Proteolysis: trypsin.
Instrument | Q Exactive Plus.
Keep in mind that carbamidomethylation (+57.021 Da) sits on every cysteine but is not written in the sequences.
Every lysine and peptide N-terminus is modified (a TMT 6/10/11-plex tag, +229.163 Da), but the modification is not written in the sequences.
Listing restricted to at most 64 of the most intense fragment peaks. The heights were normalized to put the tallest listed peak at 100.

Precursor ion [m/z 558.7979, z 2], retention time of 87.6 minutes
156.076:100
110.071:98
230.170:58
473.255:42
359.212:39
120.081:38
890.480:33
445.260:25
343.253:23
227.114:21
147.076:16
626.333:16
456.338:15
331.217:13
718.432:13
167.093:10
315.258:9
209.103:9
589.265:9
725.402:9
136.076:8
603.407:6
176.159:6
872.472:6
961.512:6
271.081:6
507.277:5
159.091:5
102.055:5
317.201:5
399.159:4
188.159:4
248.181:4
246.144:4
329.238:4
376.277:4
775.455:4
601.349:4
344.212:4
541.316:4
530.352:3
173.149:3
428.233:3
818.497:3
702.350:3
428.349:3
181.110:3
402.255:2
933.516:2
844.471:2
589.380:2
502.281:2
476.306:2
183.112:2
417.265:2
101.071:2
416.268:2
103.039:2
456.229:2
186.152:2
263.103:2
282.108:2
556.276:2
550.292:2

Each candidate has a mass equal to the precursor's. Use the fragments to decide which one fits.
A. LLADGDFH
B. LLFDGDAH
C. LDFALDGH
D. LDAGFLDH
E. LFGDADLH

It's B: LLFDGDAH. Matching the b and y ions to the spectrum gives 4 for A, 10 for B, 3 for C, 3 for D and 3 for E.

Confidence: 0.99
Ions assigned: Imm-H 110.071 | Imm-F 120.081 | y1 156.076 | y2-H2O 209.103 | y2 227.114 | intact tag 230.170 | int FD 263.103 | a1 315.258 | b1 343.253 | y4 399.159 | b2 456.338 | b3 603.407 | b4 718.432 | b5 775.455 | b6-H2O 872.472 | b6 890.480 | a7 933.516 | b7 961.512